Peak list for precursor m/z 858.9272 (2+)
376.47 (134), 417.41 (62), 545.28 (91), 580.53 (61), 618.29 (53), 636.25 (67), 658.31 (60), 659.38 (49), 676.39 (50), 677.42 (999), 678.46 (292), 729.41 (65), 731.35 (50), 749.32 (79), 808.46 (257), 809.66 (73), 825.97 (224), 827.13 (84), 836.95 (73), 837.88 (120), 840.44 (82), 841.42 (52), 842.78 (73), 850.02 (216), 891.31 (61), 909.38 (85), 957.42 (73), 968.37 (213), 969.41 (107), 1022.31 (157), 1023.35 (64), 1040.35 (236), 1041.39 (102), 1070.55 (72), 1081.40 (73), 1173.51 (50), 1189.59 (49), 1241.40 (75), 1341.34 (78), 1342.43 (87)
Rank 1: IGGFTC(cam)LC(cam)MPGFK(tmt)
Probability: 0.99
Chemical formula: C74[13C]4H122N17[15N]O19S3 | Calculated monoisotopic mass: 1715.8400 Da | Precursor error: -0.1 ppm | Share of listed intensity explained: 72% | Organism: Mus musculus | Precursor neutral mass: 1715.840 Da
Annotation: 376.47 (y1), 580.53 (y3), 618.29 (b6-H2O), 636.25 (b6), 677.42 (y4), 678.46 (y4 iso1), 731.35 (b7-H2O), 749.32 (b7), 808.46 (y5), 850.02 (prec-H2O²⁺), 891.31 (b8-H2O), 909.38 (b8), 968.37 (y6), 969.41 (y6 iso1), 1022.31 (b9-H2O), 1023.35 (b9-H2O iso1), 1040.35 (b9), 1041.39 (b9 iso1), 1081.40 (y7), 1241.40 (y8), 1341.34 (b12), 1342.43 (y9)

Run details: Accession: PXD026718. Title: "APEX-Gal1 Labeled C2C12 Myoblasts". Source species: Mus musculus. Sample conditions: strain: C2C12; material: myoblast cells; treatment: APEX-galectin-1 proximity labeling; extract: streptavidin enrichment of biotinylated proteins. The digest was prepared with trypsin. Fragmentation by CID; spectra measured on Orbitrap Fusion. Fragments were measured at unit resolution, so match them within 0.5 m/z.